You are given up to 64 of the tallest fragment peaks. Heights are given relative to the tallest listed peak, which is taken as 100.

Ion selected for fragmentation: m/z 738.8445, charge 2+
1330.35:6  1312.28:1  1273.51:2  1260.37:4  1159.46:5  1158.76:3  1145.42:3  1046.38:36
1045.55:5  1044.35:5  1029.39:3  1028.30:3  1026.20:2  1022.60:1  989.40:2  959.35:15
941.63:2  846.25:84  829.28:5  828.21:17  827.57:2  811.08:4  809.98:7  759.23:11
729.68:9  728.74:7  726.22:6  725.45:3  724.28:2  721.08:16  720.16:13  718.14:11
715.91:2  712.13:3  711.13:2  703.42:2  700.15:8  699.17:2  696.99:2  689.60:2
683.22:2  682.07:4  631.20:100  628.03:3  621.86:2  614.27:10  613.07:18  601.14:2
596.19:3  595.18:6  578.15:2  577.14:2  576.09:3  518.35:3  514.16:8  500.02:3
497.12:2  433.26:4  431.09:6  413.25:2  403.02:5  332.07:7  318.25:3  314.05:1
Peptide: SEDVSLSQPTDGNK (99%)
Modified residues: none
Theoretical neutral mass: 1475.6740 Da
Precursor mass error: +0.3 ppm
Explained intensity: 68%
Bond coverage: 8 of 13
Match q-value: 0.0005
Precursor neutral mass: 1475.674 Da
Order not fixed by the main ion series: S1-D3, Q8-T10, G12-N13
Fragment assignments: 759.23 [y7] | 846.25 [y8 +S] | 959.35 [y9 +L] | 1046.38 [y10 +S] | 1145.42 [y11 +V] | 332.07 [b3 +SED] | 431.09 [b4 +V] | 718.14 [b7 +SLS] | 1044.35 [b10 +QPT] | 1159.46 [b11 +D] | 1330.35 [b13 +GN] | 1028.30 [y10-H2O] | 500.02 [b5-H2O] | 613.07 [b6-H2O] | 700.15 [b7-H2O] | 828.21 [b8-H2O] | 403.02 [a4] | 631.20 [y6 or b6] | 729.68 [precursor-H2O²⁺]

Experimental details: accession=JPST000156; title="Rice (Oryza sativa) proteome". Origin (species): Oryza sativa. Proteins were proteolysed with trypsin. The mass spectrometer used for acquisition was LTQ Orbitrap. Low-resolution MS/MS; allow 0.5 m/z on fragment masses.